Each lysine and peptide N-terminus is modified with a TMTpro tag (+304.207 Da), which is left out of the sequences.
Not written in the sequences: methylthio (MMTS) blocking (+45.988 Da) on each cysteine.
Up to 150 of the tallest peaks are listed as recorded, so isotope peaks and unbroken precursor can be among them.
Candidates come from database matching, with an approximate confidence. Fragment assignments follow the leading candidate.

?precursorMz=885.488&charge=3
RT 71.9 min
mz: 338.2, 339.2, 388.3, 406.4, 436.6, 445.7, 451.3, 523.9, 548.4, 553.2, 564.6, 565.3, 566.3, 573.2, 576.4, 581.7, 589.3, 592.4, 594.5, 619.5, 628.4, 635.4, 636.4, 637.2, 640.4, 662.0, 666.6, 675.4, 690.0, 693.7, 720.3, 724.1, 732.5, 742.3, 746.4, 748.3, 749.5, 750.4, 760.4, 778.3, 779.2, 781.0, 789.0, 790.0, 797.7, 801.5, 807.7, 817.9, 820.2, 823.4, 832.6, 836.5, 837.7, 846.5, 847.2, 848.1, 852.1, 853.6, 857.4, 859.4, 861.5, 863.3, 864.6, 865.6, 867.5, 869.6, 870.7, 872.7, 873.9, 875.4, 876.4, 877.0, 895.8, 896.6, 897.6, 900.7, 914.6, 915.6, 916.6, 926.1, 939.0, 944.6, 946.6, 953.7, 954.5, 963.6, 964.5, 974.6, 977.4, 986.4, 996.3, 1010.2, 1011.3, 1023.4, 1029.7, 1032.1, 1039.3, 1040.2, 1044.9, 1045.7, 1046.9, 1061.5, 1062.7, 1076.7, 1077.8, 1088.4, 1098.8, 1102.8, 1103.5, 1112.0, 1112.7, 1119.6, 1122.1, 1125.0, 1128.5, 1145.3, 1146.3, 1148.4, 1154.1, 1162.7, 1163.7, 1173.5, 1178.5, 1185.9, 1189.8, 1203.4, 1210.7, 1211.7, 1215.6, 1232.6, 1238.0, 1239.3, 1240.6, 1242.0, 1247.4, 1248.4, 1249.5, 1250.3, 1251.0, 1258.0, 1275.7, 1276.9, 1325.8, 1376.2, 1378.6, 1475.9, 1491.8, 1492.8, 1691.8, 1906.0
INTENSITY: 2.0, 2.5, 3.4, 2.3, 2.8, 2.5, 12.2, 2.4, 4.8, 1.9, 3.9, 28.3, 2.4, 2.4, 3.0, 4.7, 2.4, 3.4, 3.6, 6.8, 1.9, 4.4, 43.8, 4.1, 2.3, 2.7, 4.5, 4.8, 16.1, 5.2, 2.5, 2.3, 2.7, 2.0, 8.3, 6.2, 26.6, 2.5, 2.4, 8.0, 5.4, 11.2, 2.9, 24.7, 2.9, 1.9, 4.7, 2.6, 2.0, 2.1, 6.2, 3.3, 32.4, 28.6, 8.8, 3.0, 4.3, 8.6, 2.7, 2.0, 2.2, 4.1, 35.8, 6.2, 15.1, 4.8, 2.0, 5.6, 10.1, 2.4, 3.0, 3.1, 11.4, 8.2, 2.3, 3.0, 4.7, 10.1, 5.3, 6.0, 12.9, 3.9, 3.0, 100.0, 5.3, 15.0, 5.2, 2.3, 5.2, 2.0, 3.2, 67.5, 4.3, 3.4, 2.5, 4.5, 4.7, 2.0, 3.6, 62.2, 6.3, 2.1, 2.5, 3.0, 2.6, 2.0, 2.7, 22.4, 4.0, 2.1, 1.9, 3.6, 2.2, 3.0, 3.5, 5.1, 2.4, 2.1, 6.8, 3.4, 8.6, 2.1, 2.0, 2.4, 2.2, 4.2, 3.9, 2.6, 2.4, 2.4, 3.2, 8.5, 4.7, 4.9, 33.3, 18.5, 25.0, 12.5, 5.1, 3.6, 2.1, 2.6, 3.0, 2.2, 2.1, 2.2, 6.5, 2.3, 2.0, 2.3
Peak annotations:
451.3 → y1 +K
565.3 → y2 +N
636.4 → y3 +A
749.5 → y4 +I
864.6 → y5 +D
963.6 → y6 +V
1076.7 → y7 +I
1163.7 → y8 +S
1276.9 → y9 +I
939.0 → y14++
1032.1 → y16++ +AD
406.4 → b1 +T
592.4 → b3 +GE
1162.7 → b8
1378.6 → b10 +SE
690.0 → b10++
1491.8 → b11 +I
746.4 → b11++
790.0 → b12++ +S
1691.8 → b13 +I
895.8 → b14++ +V
1906.0 → b15 +D
953.7 → b15++
1010.2 → b16++ +I
1045.7 → b17++ +A
1102.8 → b18++ +N
548.4 → y2-NH3
732.5 → y4-NH3
946.6 → y6-NH3
781.0 → b12-H2O++
837.7 → b13-H2O++
846.5 → b13++ or y5-H2O
566.3 → y2 isotope
637.2 → y3 isotope
865.6 → y5 isotope
964.5 → y6 isotope
Top hit: TGEADREVSEISIVDIANK
Assignment confidence: 0.99
PTMs: only the fixed ones
Theoretical neutral mass: 2653.4420 Da
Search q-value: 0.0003
Protein: Golgin subfamily B member 1 (GOLGB1, Q14789)
Position in protein: 517-535

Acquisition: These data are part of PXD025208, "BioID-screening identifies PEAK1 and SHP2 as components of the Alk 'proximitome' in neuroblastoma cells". The sample material stems from Homo sapiens. Sample conditions: strain: neuroblastoma cell line expressing inducible ALK-BirA*; material: cells; extract: streptavidin pull-down of biotinylated proteins. Proteins were digested with trypsin. Instrument: Orbitrap Fusion Lumos, CID. Expect fragment mass errors of up to 0.5 m/z.